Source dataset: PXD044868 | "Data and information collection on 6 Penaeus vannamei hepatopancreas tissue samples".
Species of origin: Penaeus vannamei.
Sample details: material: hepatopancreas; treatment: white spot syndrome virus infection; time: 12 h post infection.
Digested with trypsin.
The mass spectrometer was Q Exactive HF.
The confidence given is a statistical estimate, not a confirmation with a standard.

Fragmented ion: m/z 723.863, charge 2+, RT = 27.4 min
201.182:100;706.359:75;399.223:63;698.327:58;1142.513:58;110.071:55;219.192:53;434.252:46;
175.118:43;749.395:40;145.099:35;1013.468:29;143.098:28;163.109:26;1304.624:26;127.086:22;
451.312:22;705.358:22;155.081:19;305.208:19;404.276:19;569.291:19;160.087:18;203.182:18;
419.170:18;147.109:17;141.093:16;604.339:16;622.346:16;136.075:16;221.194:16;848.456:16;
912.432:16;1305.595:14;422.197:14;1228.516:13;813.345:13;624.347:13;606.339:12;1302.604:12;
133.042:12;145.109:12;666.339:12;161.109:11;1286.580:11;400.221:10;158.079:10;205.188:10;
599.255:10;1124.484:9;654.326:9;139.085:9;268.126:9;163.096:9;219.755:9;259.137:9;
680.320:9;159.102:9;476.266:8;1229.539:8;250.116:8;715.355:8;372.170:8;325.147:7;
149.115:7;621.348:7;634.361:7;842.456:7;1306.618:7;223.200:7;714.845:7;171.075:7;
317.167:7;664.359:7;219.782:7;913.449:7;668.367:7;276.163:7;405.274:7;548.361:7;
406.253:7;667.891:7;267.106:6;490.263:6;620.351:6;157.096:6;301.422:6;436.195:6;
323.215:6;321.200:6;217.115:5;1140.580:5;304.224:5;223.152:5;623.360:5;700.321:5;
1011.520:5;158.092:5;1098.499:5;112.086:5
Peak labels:
| m/z | ion |
|---|---|
| 175.118 | y1 +R |
| 276.163 | y2 +T |
| 436.195 | y3 +C[Carbamidomethyl] |
| 599.255 | y4 +Y |
| 698.327 | y5 +V |
| 813.345 | y6 +D |
| 912.432 | y7 +V |
| 1013.468 | y8 +T |
| 434.252 | b1 +[iTRAQ8plex]-E |
| 634.361 | b3 +TV |
| 749.395 | b4 +D |
| 848.456 | b5 +V |
| 1011.520 | b6 +Y |
| 158.092 | y1-NH3 |
| 259.137 | y2-NH3 |
| 419.170 | y3-NH3 |
| 680.320 | y5-H2O |
| 406.253 | a1 |
| 714.845 | p-H2O^2 |
| 715.355 | p-NH3^2 |
| 112.086 | imm R-NH3 |
| 133.042 | imm C(cam) |
| 136.075 | imm Y |
| 305.208 | whole tag |
Top hit: [iTRAQ8plex]-ETVDVYC[Carbamidomethyl]TR (secure)
Explained intensity: 26% | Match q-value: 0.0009 | From protein: Probable 26S proteasome non-ATPase regulatory subunit 3 (C7M84_020922, A0A423SAR1) | Measured neutral mass: 1445.711 Da | Order not fixed by the main ion series: none